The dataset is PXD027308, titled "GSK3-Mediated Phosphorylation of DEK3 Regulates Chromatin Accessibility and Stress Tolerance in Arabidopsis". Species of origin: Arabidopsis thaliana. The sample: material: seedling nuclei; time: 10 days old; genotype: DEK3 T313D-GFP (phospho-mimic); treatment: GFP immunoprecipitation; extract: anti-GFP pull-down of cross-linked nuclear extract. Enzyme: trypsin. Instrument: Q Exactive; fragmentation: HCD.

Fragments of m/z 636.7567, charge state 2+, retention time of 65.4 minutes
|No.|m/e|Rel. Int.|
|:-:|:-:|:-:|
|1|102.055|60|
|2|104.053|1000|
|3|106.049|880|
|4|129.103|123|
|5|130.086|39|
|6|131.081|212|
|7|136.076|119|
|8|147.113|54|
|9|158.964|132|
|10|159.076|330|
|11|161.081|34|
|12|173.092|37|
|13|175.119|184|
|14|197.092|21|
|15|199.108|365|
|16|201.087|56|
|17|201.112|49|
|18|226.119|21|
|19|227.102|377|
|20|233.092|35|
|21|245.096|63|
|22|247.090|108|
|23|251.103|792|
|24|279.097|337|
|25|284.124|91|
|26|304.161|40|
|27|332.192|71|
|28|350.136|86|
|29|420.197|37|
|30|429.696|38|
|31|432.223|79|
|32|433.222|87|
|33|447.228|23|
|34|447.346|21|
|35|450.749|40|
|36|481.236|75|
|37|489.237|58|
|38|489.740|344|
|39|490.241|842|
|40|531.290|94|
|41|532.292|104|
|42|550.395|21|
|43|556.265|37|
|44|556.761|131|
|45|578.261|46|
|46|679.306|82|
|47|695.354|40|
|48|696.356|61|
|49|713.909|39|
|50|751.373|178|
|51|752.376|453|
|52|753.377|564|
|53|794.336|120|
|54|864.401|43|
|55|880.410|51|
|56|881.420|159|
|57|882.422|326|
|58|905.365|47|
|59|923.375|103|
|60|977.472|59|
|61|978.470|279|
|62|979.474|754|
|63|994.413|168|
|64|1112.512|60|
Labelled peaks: 147.11 is y1 +K, 332.19 is y3 +NA, 578.26 is y5 +MD, 679.31 is y6 +T, 794.34 is y7 +D, 923.38 is y8 +E, 994.41 is y9 +A, 279.10 is b2 +DY, 350.14 is b3 +A, 129.10 is y1-H2O, 130.09 is y1-NH3, 905.37 is y8-H2O, 251.10 is a2, 102.06 is imm. E, 104.05 is imm. M, 136.08 is imm. Y
Rank 1: DYAEDTMDNAK - confident
PTMs: none
Chemical formula: C51H77N13O23S
Precursor mass error: +1.0 ppm
Bonds covered: 7 of 10
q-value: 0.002